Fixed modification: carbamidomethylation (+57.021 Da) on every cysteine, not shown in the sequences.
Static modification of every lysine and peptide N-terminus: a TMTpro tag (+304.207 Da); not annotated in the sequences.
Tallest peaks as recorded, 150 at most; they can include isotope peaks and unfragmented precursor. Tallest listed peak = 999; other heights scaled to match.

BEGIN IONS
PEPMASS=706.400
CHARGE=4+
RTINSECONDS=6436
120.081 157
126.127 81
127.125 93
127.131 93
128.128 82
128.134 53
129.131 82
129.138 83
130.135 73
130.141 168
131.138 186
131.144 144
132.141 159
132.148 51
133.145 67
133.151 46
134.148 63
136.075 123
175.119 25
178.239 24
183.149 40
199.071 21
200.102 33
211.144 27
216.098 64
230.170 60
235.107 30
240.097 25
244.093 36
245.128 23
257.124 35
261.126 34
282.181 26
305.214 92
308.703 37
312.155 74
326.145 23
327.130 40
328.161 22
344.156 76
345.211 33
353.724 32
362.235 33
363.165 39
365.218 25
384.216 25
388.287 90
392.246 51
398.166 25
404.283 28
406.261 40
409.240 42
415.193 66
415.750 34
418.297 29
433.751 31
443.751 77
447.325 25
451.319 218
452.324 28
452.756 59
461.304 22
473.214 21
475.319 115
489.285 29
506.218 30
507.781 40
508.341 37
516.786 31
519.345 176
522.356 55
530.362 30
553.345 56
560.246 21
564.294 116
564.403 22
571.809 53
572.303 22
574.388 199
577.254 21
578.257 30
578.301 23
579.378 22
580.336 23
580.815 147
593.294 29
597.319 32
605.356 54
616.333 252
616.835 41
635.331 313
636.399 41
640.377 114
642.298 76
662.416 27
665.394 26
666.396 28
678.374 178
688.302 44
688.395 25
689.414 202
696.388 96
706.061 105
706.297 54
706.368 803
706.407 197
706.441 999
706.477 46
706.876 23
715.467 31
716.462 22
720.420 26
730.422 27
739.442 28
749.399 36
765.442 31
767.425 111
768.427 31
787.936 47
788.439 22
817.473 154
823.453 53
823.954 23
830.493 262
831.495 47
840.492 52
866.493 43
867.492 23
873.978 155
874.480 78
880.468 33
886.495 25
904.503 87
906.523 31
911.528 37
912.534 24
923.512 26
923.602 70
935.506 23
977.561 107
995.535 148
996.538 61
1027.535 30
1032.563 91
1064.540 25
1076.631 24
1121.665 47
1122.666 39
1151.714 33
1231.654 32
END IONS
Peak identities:
| m/z | ion |
|---|---|
| 451.319 | y1 |
| 522.356 | y2 |
| 636.399 | y3 |
| 765.442 | y4 |
| 880.468 | y5 |
| 1027.535 | y6 |
| 730.422 | y7++ |
| 787.936 | y8++ |
| 823.453 | y9++ |
| 873.978 | y10++ |
| 923.512 | y11++ |
| 406.261 | b1 |
| 519.345 | b2 |
| 715.467 | b4 |
| 830.493 | b5 |
| 977.561 | b6 |
| 1076.631 | b7 |
| 312.155 | internal-PVD |
| 720.420 | internal-TADK |
| 120.081 | F immonium |
| 305.214 | tag ion |
| 126.127 | tag reporter |
| 127.125 | tag reporter |
| 127.131 | tag reporter |
| 128.128 | tag reporter |
| 128.134 | tag reporter |
| 129.131 | tag reporter |
| 129.138 | tag reporter |
| 130.135 | tag reporter |
| 130.141 | tag reporter |
| 131.138 | tag reporter |
| 131.144 | tag reporter |
| 132.141 | tag reporter |
| 132.148 | tag reporter |
| 133.145 | tag reporter |
| 133.151 | tag reporter |
| 134.148 | tag reporter |
| 452.324 | y1 isotope |
| 788.439 | y8++ isotope |
| 823.954 | y9++ isotope |
| 831.495 | b5 isotope |
| 874.480 | y10++ isotope |
Ranked matches:
* TLPVDFVTADKFDENAK (99%)
Modifications: only the fixed ones; Elemental formula: C110[13C]21H207N23[15N]6O38; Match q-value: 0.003; From protein: Phosphoglycerate kinase 1 (PGK1, P00558); Species: Homo sapiens

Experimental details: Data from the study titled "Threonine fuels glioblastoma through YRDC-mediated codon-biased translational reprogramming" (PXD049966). The sample was obtained from Homo sapiens. Experimental condition: strain: GSC456; material: glioblastoma stem cells; health: glioblastoma; fraction: 04. Peptides were produced with trypsin as the protease. Spectra were acquired by HCD fragmentation; the instrument was Orbitrap Fusion Lumos.